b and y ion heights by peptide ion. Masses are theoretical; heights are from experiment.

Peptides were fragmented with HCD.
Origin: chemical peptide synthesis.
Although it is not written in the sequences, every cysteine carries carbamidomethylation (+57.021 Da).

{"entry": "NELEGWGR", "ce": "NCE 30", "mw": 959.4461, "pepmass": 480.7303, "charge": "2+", "peak_list": {"717.368": [1000, "y6"],"604.284": [930, "y5"],"475.241": [750, "y4"],"244.093": [570, "b2"],"357.177": [200, "b3"],"232.140": [170, "y2"],"175.119": [160, "y1"],"418.220": [80, "y3"],"846.410": [60, "y7"],"486.219": [10, "b4"]}}

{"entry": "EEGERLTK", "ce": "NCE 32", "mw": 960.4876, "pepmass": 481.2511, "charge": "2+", "peak_list": {"147.113": [1000, "y1"],"703.410": [730, "y6"],"352.208": [230, "y6^2"],"815.389": [180, "b7"],"248.160": [150, "y2"],"416.730": [150, "y7^2"],"832.452": [140, "y7"],"517.346": [120, "y4"],"259.092": [100, "b2"],"361.245": [50, "y3"]}}

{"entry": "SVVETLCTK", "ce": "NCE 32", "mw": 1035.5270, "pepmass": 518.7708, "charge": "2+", "peak_list": {"850.434": [1000, "y7"],"187.108": [730, "b2"],"751.365": [650, "y6"],"622.323": [640, "y5"],"408.191": [310, "y3"],"521.275": [160, "y4"],"286.176": [90, "b3"],"248.160": [80, "y2"],"425.721": [40, "y7^2"],"147.113": [20, "y1"]}}

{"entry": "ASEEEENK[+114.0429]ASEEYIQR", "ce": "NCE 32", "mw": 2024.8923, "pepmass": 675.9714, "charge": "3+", "peak_list": {"924.442": [1000, "y7"],"995.479": [620, "y8"],"708.367": [500, "y5"],"579.325": [480, "y4"],"837.410": [360, "y6"],"303.178": [270, "y2"],"416.262": [270, "y3"],"159.076": [200, "b2"],"175.119": [150, "y1"],"417.162": [70, "b4"],"1237.617": [70, "y9"],"619.312": [60, "y9^2"],"288.119": [50, "b3"],"676.334": [40, "y10^2"],"1031.428": [40, "b8"],"1351.660": [40, "y10"],"546.204": [30, "b5"],"675.247": [30, "b6"],"789.290": [30, "b7"],"290.166": [20, "y4^2"],"740.855": [20, "y11^2"],"805.376": [20, "y12^2"],"869.898": [20, "y13^2"],"934.419": [20, "y14^2"],"1102.465": [20, "b9"],"1480.703": [20, "y11"],"516.217": [10, "b8^2"]}}

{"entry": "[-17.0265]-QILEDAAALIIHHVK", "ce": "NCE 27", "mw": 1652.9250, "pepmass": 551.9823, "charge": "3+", "peak_list": {"658.870": [1000, "y12^2"],"594.348": [840, "y11^2"],"715.412": [250, "y13^2"],"338.207": [200, "b3"],"536.835": [190, "y10^2"],"501.316": [130, "y9^2"],"746.467": [110, "y6"],"633.383": [100, "y5"],"520.299": [80, "y4"],"465.798": [70, "y8^2"],"859.551": [70, "y7"],"383.240": [60, "y3"],"225.123": [50, "b2"],"930.588": [50, "y8"],"147.113": [40, "y1"],"246.181": [40, "y2"],"430.279": [30, "y7^2"],"467.250": [30, "b4"],"373.737": [20, "y6^2"],"582.277": [20, "b5"],"1001.625": [20, "y9"]}}

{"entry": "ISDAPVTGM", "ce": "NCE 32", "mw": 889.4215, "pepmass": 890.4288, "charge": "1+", "peak_list": {"504.249": [1000, "y5"],"308.127": [560, "y3"],"316.150": [470, "b3"],"484.240": [320, "b5"],"387.187": [250, "b4"],"201.123": [160, "b2"],"150.058": [150, "y1"],"207.080": [90, "y2"],"575.286": [80, "y6"],"407.196": [60, "y4"],"583.309": [60, "b6"],"684.356": [20, "b7"],"741.378": [20, "b8"]}}

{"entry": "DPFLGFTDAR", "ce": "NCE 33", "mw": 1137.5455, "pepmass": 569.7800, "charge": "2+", "peak_list": {"666.321": [1000, "y6"],"360.155": [520, "b3"],"779.405": [410, "y7"],"246.156": [380, "y2"],"213.087": [230, "b2"],"926.473": [170, "y8"],"609.299": [110, "y5"],"473.239": [70, "b4"],"462.231": [60, "y4"],"175.119": [40, "y1"],"512.267": [40, "y9^2"],"530.261": [30, "b5"]}}

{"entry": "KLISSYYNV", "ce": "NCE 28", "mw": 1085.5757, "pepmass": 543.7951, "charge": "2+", "peak_list": {"692.398": [1000, "b6"],"855.461": [640, "b7"],"969.504": [380, "b8"],"232.129": [360, "y2"],"355.270": [300, "b3"],"118.086": [250, "y1"],"529.334": [120, "b5"],"242.186": [70, "b2"],"442.302": [70, "b4"],"395.193": [60, "y3"],"845.404": [10, "y7"]}}

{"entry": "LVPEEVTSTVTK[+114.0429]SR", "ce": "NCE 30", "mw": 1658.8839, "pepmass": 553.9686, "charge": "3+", "peak_list": {"605.337": [1000, "y4"],"724.373": [680, "y12^2"],"993.532": [440, "y8"],"213.160": [290, "b2"],"704.405": [280, "y5"],"892.485": [280, "y7"],"504.289": [230, "y3"],"303.172": [180, "y4^2"],"805.453": [160, "y6"],"262.151": [150, "y2"],"1092.601": [130, "y9"],"1221.643": [120, "y10"],"352.706": [70, "y5^2"],"175.119": [50, "y1"],"497.270": [30, "y8^2"],"611.325": [30, "y10^2"],"773.907": [30, "y13^2"],"1350.686": [30, "y11"],"675.847": [20, "y11^2"],"403.230": [10, "y6^2"],"568.298": [10, "b5"]}}

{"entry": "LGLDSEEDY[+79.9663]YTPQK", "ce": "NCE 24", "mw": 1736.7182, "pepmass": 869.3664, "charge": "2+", "peak_list": {"372.224": [1000, "y3"],"1339.509": [410, "y10"],"1366.509": [330, "b11"],"1454.536": [330, "y11"],"1123.434": [320, "y8"],"399.224": [310, "b4"],"473.272": [300, "y4"],"784.314": [290, "y12^2"],"1252.477": [220, "y9"],"994.392": [210, "y7"],"812.824": [170, "y13^2"],"284.197": [150, "b3"],"636.335": [110, "y5"],"879.365": [80, "y6"],"147.113": [70, "y1"],"486.256": [70, "b5"],"615.298": [70, "b6"],"1265.461": [70, "b10"],"727.772": [60, "y11^2"],"859.368": [60, "b8"],"670.258": [50, "y10^2"],"1102.398": [40, "b9"],"171.113": [30, "b2"]}}

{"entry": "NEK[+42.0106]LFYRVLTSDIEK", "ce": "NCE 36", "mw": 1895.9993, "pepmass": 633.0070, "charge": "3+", "peak_list": {"742.411": [1000, "y12^2"],"685.869": [970, "y11^2"],"147.113": [770, "y1"],"276.155": [620, "y2"],"414.198": [580, "b3"],"827.464": [570, "y13^2"],"389.239": [430, "y3"],"692.346": [410, "y6"],"612.335": [380, "y10^2"],"244.093": [190, "b2"],"591.298": [160, "y5"],"805.430": [150, "y7"],"904.499": [130, "y8"],"530.803": [120, "y9^2"],"891.985": [120, "y14^2"],"1370.731": [110, "y11"],"1508.774": [50, "b12"],"497.261": [40, "b7^2"],"504.266": [40, "y4"]}}